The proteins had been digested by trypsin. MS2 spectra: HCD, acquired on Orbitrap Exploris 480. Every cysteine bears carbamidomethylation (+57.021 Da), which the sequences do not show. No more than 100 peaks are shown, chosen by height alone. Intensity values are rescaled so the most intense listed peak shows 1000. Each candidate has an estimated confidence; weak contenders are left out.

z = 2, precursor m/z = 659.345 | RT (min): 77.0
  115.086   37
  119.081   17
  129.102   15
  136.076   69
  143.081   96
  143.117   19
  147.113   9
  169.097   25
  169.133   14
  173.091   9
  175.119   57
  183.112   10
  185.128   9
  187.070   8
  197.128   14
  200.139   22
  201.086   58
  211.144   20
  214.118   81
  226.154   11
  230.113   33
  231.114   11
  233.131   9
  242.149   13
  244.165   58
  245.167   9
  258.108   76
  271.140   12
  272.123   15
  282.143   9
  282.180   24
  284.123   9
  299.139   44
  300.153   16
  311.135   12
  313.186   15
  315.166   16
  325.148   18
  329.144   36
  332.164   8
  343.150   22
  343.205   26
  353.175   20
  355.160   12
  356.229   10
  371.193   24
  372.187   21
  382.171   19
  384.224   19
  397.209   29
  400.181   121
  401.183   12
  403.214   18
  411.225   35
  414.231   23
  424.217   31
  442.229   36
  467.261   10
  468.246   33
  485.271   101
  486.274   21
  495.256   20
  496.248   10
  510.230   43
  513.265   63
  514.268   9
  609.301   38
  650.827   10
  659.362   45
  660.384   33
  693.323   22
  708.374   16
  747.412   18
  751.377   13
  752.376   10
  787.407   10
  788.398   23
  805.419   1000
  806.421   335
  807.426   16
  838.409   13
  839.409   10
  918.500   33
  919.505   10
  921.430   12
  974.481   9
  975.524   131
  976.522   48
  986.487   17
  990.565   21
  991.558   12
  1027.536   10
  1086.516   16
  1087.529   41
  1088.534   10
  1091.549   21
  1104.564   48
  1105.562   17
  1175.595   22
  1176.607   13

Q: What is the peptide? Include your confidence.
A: AAAEGIPVVGYDR, 99%

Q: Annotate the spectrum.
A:
115.09  a2
136.08  immonium Y
143.08  b2
169.13  int. PV-CO
173.09  int. AE-CO
175.12  y1
187.07  int. EG
197.13  int. PV
201.09  int. AE
211.14  int. IP
214.12  b3
258.11  int. AEG
272.12  int. AAE
282.14  int. EGI-H2O
300.15  int. EGI
325.15  b4-H2O
329.14  int. AAEG
371.19  int. AEGI
372.19  a5
382.17  b5-H2O
397.21  int. EGIP
400.18  b5
401.18  b5 M+1
403.21  y7 2+
485.27  a6
486.27  a6 M+1
495.26  b6-H2O
510.23  y4
513.27  b6
514.27  b6 M+1
609.30  y5
650.83  parent-NH3 2+
787.41  y7-H2O
788.40  y7-NH3
805.42  y7
806.42  y7 M+1
807.43  y7 M+2
918.50  y8
919.51  y8 M+1
975.52  y9
976.52  y9 M+1
1104.56  y10
1105.56  y10 M+1
1175.60  y11
1176.61  y11 M+1

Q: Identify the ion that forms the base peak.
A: The ion at m/z 805.419 is y7, corresponding to the last 7 residues (PVVGYDR), charge 1+.